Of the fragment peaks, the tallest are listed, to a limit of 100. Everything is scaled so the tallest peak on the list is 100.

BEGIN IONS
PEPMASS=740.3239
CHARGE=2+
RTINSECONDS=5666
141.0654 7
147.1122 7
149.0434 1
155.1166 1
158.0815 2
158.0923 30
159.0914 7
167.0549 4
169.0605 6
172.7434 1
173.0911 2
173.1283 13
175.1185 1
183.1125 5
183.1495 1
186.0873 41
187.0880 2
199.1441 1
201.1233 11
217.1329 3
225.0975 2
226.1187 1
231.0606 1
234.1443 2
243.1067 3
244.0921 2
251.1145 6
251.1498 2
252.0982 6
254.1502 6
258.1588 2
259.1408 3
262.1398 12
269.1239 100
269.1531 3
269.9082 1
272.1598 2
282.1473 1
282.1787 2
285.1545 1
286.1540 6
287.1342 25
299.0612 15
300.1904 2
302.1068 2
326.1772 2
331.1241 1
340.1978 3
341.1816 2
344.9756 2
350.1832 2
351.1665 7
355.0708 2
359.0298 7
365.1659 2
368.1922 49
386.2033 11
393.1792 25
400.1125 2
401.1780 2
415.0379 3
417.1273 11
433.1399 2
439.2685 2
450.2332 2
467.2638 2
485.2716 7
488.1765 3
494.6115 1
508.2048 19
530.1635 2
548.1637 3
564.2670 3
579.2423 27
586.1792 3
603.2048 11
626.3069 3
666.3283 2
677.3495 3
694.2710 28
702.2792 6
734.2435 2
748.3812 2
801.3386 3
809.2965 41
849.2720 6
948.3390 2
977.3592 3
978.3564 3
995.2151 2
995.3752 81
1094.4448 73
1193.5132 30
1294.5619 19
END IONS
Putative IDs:
1) NATVVWDDADMDK - secure, 99%
Modifications: none | Elemental formula: C62H94N16O24S | Monoisotopic mass: 1478.6348 Da | Precursor mass error: -1.0 ppm | Explained intensity: 81% | Bonds covered: 11 of 12 | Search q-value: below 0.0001 | Protein's organism: Bdellovibrio bacteriovorus | Order not shown by the fragments: N1-A2
Ions assigned: 269.12 (b3-H2O) | 995.38 (y8) | 1094.44 (y9) | 368.19 (b4-H2O) | 186.09 (b2) | 809.30 (y7) | 158.09 (a2) | 1193.51 (y10) | 694.27 (y6) | 579.24 (y5) | 287.13 (b3) | 393.18 (y3) | 1294.56 (y11) | 508.20 (y4) | 173.13 (TV-CO internal) | 262.14 (y2) | 417.13 (DDAD internal) | 201.12 (TV internal) | 386.20 (b4) | 147.11 (y1) | 159.09 (imm W) | 485.27 (b5) | 286.15 (VW internal) | 169.06 (b2-NH3) | 254.15 (ATV-H2O internal) | 183.11 (TV-H2O internal) | 978.36 (y8-NH3) | 977.36 (y8-H2O) | 488.18 (WDDA internal) | 259.14 (a3) | 467.26 (b5-H2O) | 173.09 (AT internal) | 272.16 (ATV internal) | 282.18 (TVV-H2O internal) | 433.14 (DADM internal) | 300.19 (TVV internal) | 258.16 (VW-CO internal) | 231.06 (DD internal) | 199.14 (VV internal)

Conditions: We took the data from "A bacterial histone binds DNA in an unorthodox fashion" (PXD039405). Sample conditions: organism: Bdellovibrio bacteriovorus; material: cells; extract: whole cell extract; method: Q Exactive, HCD, 120 min gradient. Protein digestion was performed with trypsin. Note that fragmentation was by HCD.